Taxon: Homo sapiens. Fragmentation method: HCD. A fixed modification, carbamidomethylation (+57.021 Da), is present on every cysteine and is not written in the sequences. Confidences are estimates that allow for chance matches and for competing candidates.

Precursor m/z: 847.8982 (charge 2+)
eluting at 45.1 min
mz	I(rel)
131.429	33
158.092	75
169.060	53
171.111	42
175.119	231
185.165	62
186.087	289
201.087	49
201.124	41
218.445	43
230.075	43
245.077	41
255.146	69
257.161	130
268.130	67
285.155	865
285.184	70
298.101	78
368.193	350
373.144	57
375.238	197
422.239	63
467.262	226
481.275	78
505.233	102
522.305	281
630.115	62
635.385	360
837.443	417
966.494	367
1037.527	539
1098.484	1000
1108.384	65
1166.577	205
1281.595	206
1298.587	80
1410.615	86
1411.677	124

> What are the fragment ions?
175.119 → y1
375.238 → y3
522.305 → y4
635.385 → y5
837.443 → y7
966.494 → y8
1037.527 → y9
1166.577 → y10
1281.595 → y11
1410.615 → y12
285.155 → b3
158.092 → y1-NH3
268.130 → b3-NH3
257.161 → a3
186.087 → int. GQ
201.087 → int. EA
201.124 → int. SI
245.077 → int. ED

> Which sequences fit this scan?
1. VGQEDEAESDIFSIR [0.99]

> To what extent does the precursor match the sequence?
The m/z should be 847.8970 in theory, so the error is +1.4 ppm.